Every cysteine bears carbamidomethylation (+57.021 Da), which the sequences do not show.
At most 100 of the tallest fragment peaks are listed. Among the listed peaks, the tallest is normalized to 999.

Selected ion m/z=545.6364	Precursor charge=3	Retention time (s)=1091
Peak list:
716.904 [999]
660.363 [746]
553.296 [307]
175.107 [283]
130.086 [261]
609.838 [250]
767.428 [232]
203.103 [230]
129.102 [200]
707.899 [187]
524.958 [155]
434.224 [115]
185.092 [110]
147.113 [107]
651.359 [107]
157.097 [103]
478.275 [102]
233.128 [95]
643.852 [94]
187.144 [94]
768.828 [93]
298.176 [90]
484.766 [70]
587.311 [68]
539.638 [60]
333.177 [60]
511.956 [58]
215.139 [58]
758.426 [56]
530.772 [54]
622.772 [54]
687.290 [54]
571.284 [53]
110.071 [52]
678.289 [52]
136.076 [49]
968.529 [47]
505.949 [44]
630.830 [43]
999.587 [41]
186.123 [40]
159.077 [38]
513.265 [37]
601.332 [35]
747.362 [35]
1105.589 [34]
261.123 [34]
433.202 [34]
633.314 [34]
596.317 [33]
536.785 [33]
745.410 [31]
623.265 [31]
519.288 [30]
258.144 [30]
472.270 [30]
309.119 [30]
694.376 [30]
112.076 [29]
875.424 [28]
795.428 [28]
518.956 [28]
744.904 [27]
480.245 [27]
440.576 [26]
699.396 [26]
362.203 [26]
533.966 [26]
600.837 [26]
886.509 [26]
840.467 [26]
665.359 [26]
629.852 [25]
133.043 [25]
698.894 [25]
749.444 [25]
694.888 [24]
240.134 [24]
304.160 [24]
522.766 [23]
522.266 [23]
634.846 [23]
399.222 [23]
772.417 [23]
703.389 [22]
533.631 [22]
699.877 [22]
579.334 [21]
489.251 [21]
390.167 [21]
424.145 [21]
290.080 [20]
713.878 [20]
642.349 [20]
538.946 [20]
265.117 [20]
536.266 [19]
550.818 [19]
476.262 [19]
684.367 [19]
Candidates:
- TTLTLHQRIHTGEK - 99%
Chemical formula: C70H119N23O22
Calculated mass: 1633.8900 Da
Precursor mass error: -1.6 ppm
Observed mass: 1633.887 Da
Fragment ions: 147.113 -> y1; 333.177 -> y3; 434.224 -> y4; 571.284 -> y5; 684.367 -> y6; 840.467 -> y7; 968.529 -> y8; 484.766 -> y8^2+; 1105.589 -> y9; 553.296 -> y9^2+; 609.838 -> y10^2+; 660.363 -> y11^2+; 440.576 -> y11^3+; 716.904 -> y12^2+; 478.275 -> y12^3+; 767.428 -> y13^2+; 511.956 -> y13^3+; 203.103 -> b2; 795.428 -> b7; 744.904 -> b13^2+; 129.102 -> y1-18; 130.086 -> y1-17; 258.144 -> y2-18; 600.837 -> y10-18^2+; 651.359 -> y11-18^2+; 707.899 -> y12-18^2+; 758.426 -> y13-18^2+; 185.092 -> b2-18; 298.176 -> b3-18; 399.222 -> b4-18; 175.107 -> a2; 539.638 -> precursor-18^3+; 159.077 -> int. TG; 187.144 -> int. TL-28; 215.139 -> int. TL; 110.071 -> H immonium; 745.410 -> b13^2+ isotope

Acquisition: Method used for fragmentation: HCD. The peptides are synthetic standards.